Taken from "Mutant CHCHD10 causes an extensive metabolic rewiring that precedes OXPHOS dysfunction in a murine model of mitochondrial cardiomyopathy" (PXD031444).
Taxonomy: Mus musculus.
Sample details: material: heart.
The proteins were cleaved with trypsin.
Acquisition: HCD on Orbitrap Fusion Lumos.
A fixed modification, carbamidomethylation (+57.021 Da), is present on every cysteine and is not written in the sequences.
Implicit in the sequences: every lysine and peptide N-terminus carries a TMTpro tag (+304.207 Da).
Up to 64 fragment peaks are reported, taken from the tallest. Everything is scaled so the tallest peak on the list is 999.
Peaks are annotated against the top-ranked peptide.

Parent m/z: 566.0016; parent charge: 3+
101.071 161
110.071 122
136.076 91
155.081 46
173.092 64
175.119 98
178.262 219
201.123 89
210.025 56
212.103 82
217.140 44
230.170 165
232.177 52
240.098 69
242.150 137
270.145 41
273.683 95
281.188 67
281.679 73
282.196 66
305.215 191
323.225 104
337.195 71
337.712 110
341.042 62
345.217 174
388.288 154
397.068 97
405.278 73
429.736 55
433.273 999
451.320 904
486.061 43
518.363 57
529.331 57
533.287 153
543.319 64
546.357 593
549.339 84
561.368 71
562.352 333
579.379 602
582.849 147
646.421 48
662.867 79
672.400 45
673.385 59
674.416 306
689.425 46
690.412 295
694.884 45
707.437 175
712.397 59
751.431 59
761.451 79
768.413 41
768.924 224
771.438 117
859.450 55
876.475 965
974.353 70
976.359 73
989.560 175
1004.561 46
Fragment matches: 101.071 (imm. Q); 242.150 (LQ internal); 281.679 (y(2)-NH3++); 305.215 (cleaved tag); 405.278 (a(1)); 433.273 (b(1)); 451.320 (y(1)); 518.363 (a(2)); 529.331 (b(2)-NH3); 546.357 (b(2)); 561.368 (y(2)-H2O); 562.352 (y(2)-NH3); 579.379 (y(2)); 646.421 (a(3)); 674.416 (b(3)); 689.425 (y(3)-H2O); 690.412 (y(3)-NH3); 707.437 (y(3)); 761.451 (b(4)); 859.450 (b(5)-NH3); 876.475 (b(5)); 989.560 (b(6)); 1004.561 (y(6)-H2O)
Best match: QLQSDLQQK
ID confidence: near certain
Mods: only the fixed ones; Theoretical neutral mass: 1694.9812 Da; Precursor mass error: +1.0 ppm; Share of listed intensity explained: 64%; Bond coverage: 8 of 8; Measured neutral mass: 1694.983 Da